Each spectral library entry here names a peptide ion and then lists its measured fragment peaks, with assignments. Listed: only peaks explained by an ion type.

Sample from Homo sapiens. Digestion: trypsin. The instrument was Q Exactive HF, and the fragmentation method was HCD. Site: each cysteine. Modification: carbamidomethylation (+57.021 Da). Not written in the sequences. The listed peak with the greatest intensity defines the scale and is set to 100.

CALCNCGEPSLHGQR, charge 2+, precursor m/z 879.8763
110.071 17 imm H
175.120 17 y1
204.080 22 a2
232.075 49 b2
345.158 42 b3
360.200 66 y3
497.259 43 y4
610.338 14 y5
794.429 100 y7
980.486 26 y9
1140.511 19 y10
1254.582 29 y11
1527.662 14 y13
ID confidence: 99%

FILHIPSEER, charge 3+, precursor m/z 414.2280
110.071 39 imm H
120.081 93 imm F
175.119 9 y1
223.155 26 int LH-CO
233.165 25 a2
251.150 63 int LH
261.160 10 b2
304.158 13 y2
309.147 10 y5^2
364.234 29 int ILH
483.306 14 a4
511.300 9 b4
520.236 18 y4
617.289 100 y5
730.365 18 y6
ID confidence: 99%

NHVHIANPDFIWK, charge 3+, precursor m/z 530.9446
110.072 27 imm H
120.081 26 imm F
129.102 34 y1-H2O
130.086 25 y1-NH3
147.113 24 y1
159.091 42 imm W
213.087 24 int PD
235.084 10 b2-NH3
244.622 12 b4^2
252.109 34 b2
333.195 43 y2
336.683 11 b6^2
351.178 45 b3
393.705 10 b7^2
460.242 18 y7^2
471.208 17 b4-NH3
473.240 13 int PDFI
488.236 100 b4
593.344 17 y4
601.324 13 b5
805.423 34 y6
ID confidence: 99%